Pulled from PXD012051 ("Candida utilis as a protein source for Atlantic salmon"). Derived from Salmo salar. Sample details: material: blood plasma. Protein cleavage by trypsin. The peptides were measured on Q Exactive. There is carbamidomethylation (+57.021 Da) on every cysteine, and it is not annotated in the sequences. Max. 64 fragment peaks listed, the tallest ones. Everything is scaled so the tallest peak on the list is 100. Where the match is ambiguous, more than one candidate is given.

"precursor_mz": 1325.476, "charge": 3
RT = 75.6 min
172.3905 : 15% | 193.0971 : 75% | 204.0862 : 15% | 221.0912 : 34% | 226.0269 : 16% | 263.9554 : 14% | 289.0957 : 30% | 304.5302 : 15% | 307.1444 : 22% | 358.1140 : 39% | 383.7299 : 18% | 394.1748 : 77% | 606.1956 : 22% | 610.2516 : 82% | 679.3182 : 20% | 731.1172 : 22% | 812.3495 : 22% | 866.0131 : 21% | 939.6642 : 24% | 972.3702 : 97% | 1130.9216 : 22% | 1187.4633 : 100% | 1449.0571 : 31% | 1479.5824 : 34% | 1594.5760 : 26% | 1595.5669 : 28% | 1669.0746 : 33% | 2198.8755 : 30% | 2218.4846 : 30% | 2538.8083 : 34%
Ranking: {"GYMCQCDYDCLTHNECCIDYESQCTTSESCK": "90%"}
Modifications: only the fixed ones; Monoisotopic mass: 3973.4069 Da; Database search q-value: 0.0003; Protein's organism: Salmo salar; Neutral mass: 3973.406 Da; Residues the ladder does not order: G1-Y2, M3-Y8, D9-I18, Y20-E21, S22-Q23, S27-E28, C30-K31
Assignments: a2 193.0971 | b2 221.0912 | int CQ 289.0957 | y2 307.1444 | y3 394.1748 | y5 610.2516 | y7 812.3495 | y8 972.3702 | y10 1187.4633 | y23++ 1449.0571 | y12 1479.5824 | y13 1594.5760 | y13 isotope 1595.5669